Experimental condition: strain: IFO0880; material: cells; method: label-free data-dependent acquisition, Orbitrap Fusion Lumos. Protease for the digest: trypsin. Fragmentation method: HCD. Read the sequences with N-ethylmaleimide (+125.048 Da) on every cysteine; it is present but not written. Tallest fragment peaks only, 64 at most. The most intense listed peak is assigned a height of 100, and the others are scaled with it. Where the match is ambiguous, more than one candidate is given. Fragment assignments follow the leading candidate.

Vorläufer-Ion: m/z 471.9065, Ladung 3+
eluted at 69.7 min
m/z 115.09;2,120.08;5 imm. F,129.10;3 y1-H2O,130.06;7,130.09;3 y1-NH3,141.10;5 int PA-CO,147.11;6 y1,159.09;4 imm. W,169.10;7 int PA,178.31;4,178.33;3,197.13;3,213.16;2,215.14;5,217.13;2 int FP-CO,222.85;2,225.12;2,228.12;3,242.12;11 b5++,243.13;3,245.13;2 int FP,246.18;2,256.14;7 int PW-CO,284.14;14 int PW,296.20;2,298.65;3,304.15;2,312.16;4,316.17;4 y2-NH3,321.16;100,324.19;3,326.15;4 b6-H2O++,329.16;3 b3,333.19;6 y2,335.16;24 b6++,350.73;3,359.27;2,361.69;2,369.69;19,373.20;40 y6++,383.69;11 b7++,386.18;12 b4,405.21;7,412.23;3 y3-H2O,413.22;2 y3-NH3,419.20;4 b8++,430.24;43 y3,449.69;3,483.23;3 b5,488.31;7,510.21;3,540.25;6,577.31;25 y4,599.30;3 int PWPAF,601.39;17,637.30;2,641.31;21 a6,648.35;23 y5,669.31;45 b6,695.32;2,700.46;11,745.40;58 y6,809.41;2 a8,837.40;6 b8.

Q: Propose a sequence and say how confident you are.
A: GDRGPWPAFPWK - 99%

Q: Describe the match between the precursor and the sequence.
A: Against the calculated m/z of 471.9069, the error is -0.9 ppm.

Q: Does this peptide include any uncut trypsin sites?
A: The missed-cleavage count is 1, with no cut after R3.

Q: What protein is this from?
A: BY PROTMAP: gi|647402688|emb|CDR48903.1| RHTO0S21e01354g1_1 [Rhodosporidium toruloides] (FGENESH: predicted gene_9.59, A0A0K3CJM0, Rhodotorula toruloides), residues 276 to 287; the same sequence is also encoded elsewhere (other genes: 1).